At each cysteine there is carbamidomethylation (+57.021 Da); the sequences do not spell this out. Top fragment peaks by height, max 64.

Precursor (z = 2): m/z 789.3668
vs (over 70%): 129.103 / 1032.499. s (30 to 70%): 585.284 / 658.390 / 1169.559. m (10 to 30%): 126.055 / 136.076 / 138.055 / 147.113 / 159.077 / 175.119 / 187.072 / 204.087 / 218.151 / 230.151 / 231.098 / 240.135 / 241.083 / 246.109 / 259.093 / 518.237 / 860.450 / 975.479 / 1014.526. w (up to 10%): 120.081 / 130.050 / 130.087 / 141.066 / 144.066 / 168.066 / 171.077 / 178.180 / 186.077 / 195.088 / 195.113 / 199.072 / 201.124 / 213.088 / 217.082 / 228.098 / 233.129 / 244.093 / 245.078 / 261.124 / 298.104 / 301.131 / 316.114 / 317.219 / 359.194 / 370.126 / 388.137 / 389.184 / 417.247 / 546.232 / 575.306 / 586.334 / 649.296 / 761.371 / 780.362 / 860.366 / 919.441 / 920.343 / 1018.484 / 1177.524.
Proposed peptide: TGSYHGDSDLQLER (confidence 99%)
Modified residues: none; Formula: C65H100N20O26; Calculated mass: 1576.7118 Da; Mass error: +4.6 ppm; Bonds covered: 9 of 13; Cleavage: one end was not made by the enzyme; Residues the ladder does not order: T1-G2, S8-D9, L10-Q11, L12-E13
Explained peaks: 136.076 = imm Y, 141.066 = b2-H2O, 159.077 = b2, 175.119 = y1, 195.088 = internal-HG, 228.098 = b3-H2O, 246.109 = b3, 301.131 = internal-YH, 417.247 = y3, 518.237 = a5, 546.232 = b5, 585.284 = y10++, 658.390 = y5, 780.362 = parent-H2O++, 860.450 = y7, 920.343 = b9, 975.479 = y8, 1032.499 = y9, 1169.559 = y10

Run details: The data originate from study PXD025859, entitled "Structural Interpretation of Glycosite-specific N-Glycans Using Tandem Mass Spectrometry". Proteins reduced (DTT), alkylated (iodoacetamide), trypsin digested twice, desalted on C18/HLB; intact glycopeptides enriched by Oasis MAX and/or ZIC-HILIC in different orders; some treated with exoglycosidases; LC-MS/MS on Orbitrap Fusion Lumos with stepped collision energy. Conditions of this sample: organism: Mus musculus; material: brain; treatment: sialidase. The enzyme used for digestion was trypsin. Acquisition details: instrument Orbitrap Fusion Lumos, fragmentation HCD.